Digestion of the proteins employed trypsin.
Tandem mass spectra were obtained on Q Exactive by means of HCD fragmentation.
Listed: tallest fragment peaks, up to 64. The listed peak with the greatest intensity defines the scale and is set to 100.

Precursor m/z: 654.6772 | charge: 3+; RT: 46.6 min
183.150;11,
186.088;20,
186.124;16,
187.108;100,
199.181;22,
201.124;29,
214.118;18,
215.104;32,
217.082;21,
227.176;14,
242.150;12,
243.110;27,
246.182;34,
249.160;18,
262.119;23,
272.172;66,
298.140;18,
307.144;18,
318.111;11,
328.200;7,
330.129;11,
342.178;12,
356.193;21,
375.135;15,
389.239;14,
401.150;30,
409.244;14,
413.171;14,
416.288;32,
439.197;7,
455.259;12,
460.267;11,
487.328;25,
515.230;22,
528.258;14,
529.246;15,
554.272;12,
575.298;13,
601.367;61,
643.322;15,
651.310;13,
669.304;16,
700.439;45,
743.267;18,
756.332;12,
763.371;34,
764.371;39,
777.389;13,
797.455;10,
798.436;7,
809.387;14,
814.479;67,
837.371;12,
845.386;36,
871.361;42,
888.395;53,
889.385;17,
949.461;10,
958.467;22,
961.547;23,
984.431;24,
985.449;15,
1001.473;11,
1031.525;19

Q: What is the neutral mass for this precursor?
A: By the relation M = (m/z − 1.00728) × 3, M is 1961.010 Da.

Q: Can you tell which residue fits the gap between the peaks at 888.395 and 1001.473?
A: Gap 113.078: leucine or isoleucine (L/I), residue mass 113.084.

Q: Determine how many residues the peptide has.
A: 18 amino acid residues.

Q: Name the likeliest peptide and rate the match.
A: KPGMDR[Deamidated]SDLFNVNAGIVK (90%)

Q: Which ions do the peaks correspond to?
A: 242.150 is internal-AGI, 243.110 is internal-NAG, 246.182 is y2, 342.178 is internal-VNAG, 356.193 is internal-NAGI, 401.150 is internal-PGMD, 416.288 is y4, 487.328 is y5, 529.246 is b5, 601.367 is y6, 669.304 is b6-NH3, 700.439 is y7, 756.332 is b7-NH3, 797.455 is y8-NH3, 814.479 is y8, 871.361 is b8-NH3, 888.395 is b8, 961.547 is y9, 1001.473 is b9

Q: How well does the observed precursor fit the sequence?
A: The error is +2.9 ppm relative to the theoretical m/z of 654.6753.

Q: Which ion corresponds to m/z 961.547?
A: Peak m/z 961.547 -> y9: the last 9 residues (FNVNAGIVK), charge 1+.

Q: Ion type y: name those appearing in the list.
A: y2, y4, y5, y6, y7, y8 and y9.